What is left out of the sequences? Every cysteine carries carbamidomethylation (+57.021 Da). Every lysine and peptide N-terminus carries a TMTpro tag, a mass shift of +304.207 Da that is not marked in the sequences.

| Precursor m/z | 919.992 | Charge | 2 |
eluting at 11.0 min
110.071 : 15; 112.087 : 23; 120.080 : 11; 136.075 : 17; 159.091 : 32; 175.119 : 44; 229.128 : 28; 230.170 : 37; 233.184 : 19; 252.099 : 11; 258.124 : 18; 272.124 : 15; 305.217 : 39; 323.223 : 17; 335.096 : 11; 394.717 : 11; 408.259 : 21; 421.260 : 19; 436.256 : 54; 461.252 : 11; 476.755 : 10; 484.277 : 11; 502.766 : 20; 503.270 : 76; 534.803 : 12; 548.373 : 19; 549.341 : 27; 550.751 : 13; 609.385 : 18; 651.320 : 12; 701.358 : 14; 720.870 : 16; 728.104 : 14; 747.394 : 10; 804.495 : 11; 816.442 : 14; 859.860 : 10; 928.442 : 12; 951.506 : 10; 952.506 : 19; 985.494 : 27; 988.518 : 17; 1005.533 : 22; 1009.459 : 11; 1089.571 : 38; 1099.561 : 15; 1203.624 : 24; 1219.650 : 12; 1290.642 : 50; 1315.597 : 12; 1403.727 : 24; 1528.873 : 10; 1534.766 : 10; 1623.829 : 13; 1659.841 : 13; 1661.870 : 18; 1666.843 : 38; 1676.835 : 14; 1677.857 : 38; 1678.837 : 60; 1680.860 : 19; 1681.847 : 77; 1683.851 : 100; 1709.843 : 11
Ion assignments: 175.119 is y1 +R | 503.270 is y4 +AWA | 816.442 is y7 +IAE | 988.518 is y9 +TA | 1089.571 is y10 +T | 1203.624 is y11 +N | 1290.642 is y12 +S | 1403.727 is y13 +L | 436.256 is b1 +M | 549.341 is b2 +L | 952.506 is b6 | 229.128 is y2-NH3 | 1005.533 is b7-H2O | 408.259 is a1 | 272.124 is int. AEA | 112.087 is Imm-R-NH3 | 159.091 is Imm-W | 305.217 is tag ion
Best candidate: MLSNTTAIAEAWAR
How sure: 99%
Chemical formula: C74[13C]7H132N20[15N]2O24S
Cleavages seen: 9 of 13
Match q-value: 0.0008
Order taken from the database: I8-E10, A11-A13

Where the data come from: Taxon: Homo sapiens. The sample: run type: fraction series; material: spinal cord tissue; extract: high-pH reversed-phase peptide fraction; fraction: 05. Enzyme: trypsin. Instrument = Orbitrap Astral; fragmentation = HCD.